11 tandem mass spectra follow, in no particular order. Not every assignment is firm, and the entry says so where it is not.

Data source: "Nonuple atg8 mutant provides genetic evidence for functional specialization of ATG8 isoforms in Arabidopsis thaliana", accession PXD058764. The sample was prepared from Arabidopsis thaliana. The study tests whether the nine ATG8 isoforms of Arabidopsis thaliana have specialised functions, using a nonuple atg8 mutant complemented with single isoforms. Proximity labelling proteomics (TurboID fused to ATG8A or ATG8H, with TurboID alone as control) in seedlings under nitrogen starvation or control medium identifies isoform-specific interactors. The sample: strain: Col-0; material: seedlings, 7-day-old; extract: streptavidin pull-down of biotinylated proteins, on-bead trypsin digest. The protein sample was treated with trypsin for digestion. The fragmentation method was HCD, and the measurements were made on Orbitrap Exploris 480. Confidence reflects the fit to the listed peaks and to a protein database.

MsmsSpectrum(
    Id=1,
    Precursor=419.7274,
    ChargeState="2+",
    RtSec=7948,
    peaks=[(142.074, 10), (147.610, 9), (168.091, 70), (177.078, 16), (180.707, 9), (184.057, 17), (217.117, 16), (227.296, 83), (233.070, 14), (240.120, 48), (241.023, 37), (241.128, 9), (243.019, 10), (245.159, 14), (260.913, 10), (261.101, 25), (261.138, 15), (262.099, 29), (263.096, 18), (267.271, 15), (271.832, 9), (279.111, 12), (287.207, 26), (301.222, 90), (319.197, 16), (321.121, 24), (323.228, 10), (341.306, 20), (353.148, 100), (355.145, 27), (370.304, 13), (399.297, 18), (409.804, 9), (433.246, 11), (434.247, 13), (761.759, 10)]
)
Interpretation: unknown

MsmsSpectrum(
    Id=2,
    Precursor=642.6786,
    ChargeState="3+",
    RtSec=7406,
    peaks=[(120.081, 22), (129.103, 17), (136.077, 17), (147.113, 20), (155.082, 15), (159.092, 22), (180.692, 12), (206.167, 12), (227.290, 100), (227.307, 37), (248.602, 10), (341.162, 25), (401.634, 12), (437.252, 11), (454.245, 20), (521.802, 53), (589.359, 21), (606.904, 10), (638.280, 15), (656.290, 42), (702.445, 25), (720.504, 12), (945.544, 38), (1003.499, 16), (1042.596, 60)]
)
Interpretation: QEDLTSPLPGWIIESLK, probability 0.90
Precursor error: -0.3 ppm
Identified fragments:
129.103  y1-H2O
147.113  y1
155.082  internal-PG
159.092  immonium W
341.162  internal-PGW
454.245  internal-LPGW
521.802  y9^2
589.359  y5
656.290  b6-H2O
702.445  y6
945.544  y8
1042.596  y9

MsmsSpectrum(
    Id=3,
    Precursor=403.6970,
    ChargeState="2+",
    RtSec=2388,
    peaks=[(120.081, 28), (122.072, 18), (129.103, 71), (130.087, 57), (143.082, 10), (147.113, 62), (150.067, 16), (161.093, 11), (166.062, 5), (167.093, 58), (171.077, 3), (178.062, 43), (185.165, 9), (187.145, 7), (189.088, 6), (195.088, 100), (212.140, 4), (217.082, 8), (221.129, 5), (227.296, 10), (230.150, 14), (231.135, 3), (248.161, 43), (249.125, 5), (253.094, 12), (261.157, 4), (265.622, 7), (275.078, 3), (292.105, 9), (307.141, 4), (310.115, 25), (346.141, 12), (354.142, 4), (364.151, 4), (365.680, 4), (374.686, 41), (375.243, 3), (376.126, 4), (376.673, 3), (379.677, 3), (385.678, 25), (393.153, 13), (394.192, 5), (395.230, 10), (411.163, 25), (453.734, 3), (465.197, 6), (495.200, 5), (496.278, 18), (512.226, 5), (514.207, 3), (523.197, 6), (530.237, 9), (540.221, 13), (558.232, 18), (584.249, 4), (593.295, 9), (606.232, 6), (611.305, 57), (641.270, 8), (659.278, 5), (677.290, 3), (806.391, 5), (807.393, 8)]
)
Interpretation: no peptide assigned

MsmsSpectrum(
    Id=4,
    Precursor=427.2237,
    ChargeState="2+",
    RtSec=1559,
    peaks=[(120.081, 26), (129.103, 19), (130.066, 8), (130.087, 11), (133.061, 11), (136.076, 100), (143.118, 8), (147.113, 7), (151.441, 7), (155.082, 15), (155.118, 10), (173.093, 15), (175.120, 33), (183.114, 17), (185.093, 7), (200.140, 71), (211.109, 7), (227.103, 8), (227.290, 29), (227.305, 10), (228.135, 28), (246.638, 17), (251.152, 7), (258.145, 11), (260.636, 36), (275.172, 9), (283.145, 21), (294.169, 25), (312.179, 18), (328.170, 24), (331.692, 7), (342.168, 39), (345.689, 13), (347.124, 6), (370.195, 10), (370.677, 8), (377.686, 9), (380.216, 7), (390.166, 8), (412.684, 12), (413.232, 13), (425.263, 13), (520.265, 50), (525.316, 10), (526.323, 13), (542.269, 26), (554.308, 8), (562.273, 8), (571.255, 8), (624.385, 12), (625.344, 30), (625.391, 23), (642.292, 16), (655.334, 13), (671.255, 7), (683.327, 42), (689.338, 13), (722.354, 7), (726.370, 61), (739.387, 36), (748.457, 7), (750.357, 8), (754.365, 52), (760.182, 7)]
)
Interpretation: NNANKHR, probability 0.70; else none of these, probability 0.30
Identified fragments:
175.120  y1
312.179  y2
370.195  y6^2
542.269  b5
554.308  y4
625.344  y5
722.354  y6-NH3
739.387  y6

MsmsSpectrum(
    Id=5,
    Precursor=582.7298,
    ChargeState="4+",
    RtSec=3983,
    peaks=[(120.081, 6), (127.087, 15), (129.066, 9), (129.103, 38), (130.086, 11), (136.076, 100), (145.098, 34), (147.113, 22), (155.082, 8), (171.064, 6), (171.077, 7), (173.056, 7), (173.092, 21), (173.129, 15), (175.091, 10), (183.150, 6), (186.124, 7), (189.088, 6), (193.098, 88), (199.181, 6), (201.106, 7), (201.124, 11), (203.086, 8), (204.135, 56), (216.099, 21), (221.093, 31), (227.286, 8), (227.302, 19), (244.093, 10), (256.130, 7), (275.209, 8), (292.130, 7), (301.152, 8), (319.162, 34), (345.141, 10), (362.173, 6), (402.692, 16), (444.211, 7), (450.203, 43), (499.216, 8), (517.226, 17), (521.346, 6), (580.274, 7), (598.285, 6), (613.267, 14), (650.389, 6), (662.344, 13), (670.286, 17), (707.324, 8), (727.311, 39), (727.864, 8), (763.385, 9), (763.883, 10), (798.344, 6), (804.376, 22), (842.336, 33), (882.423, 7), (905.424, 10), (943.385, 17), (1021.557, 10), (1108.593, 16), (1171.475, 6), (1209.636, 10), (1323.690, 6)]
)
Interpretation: no confident match

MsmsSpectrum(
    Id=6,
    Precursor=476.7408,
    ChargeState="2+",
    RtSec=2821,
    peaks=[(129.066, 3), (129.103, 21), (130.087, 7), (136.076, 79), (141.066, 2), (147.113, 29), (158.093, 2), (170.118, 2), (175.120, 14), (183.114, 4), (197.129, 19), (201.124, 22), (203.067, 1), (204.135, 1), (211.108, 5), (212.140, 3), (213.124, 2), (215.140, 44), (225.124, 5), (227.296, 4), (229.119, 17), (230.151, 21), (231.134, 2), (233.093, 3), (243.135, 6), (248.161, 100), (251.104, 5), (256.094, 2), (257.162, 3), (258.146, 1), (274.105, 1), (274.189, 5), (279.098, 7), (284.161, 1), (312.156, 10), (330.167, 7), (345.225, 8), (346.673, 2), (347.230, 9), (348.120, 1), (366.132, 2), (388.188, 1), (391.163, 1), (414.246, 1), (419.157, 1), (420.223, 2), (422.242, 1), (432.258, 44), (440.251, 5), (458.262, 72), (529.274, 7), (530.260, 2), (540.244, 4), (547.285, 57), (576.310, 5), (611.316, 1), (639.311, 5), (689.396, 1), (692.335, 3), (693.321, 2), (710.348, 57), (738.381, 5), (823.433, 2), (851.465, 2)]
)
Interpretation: no confident match

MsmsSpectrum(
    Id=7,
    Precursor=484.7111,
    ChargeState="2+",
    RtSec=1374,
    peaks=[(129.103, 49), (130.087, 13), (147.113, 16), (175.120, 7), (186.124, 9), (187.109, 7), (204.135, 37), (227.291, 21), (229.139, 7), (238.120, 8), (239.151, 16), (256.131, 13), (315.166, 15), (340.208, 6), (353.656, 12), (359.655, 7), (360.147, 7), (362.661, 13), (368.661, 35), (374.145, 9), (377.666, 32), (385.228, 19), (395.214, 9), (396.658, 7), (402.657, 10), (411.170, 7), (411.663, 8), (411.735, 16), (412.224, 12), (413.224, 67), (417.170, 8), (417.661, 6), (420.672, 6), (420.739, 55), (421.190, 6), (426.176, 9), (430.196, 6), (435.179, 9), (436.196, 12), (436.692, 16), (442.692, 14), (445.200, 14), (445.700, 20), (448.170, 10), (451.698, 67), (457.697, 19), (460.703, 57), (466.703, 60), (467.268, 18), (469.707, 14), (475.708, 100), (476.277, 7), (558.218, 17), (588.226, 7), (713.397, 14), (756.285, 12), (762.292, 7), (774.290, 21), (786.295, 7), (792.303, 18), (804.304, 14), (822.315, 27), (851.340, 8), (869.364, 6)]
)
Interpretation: no confident match

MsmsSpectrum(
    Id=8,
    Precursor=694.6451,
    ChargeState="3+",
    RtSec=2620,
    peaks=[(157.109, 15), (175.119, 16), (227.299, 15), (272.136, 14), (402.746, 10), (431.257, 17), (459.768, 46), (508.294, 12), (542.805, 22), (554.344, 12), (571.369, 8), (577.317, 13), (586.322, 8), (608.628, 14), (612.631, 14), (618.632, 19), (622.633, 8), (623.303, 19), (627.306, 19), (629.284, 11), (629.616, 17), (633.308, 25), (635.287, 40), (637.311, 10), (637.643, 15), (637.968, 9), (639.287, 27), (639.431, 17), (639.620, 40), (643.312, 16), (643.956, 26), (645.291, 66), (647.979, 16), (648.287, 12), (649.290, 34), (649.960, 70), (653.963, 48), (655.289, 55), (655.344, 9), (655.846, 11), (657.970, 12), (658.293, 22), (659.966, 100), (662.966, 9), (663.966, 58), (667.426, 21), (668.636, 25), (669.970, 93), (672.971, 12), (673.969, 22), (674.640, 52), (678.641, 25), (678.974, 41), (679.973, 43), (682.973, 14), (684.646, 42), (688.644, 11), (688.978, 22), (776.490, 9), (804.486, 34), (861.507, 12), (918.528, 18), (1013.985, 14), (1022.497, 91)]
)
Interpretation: unassigned

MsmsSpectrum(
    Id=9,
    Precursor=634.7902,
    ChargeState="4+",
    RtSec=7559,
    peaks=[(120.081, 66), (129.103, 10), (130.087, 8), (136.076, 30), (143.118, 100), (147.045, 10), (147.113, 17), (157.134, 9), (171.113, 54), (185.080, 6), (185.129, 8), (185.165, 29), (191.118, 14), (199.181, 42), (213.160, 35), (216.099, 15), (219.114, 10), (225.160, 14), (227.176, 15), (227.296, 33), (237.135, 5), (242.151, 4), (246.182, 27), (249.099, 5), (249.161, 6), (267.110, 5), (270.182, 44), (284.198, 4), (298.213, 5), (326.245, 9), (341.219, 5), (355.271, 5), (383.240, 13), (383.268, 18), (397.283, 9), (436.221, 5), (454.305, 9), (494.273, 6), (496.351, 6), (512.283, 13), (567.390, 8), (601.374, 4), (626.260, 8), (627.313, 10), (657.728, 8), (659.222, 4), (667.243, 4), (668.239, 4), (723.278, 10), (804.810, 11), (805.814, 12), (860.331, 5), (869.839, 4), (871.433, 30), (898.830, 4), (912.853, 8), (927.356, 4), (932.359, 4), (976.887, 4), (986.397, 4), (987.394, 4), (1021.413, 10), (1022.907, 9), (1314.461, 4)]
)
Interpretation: unidentified

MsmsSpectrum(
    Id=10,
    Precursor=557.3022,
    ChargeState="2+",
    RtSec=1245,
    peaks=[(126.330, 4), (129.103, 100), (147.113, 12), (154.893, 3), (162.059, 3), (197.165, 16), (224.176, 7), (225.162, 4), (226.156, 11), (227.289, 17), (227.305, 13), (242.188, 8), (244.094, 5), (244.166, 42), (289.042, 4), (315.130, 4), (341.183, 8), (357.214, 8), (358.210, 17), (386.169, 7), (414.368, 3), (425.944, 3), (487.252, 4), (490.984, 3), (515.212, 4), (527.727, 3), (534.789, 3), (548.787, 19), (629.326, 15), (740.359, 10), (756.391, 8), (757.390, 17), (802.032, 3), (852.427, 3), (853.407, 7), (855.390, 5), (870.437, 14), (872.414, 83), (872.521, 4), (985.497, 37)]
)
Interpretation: KANNINTNPK, probability 0.70; else none of these, probability 0.30
Identified fragments:
129.103  y1-H2O
147.113  y1
226.156  y2-H2O
244.166  y2
341.183  y3-NH3
358.210  y3
548.787  precursor-NH3^2
756.391  b7
852.427  b8-H2O
853.407  b8-NH3
870.437  b8
985.497  y9

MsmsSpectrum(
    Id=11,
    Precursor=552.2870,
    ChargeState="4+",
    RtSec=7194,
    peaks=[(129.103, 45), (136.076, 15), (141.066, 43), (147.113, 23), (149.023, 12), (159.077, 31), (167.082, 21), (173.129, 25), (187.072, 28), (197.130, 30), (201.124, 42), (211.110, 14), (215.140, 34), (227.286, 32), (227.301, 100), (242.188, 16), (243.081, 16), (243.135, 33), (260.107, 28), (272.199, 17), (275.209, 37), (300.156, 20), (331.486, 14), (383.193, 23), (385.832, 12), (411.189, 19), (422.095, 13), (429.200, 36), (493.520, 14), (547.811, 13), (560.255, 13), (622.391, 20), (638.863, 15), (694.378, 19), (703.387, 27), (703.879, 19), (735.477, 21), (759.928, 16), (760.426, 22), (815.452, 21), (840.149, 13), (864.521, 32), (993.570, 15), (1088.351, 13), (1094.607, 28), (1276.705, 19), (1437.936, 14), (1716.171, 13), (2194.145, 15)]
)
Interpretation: no reliable match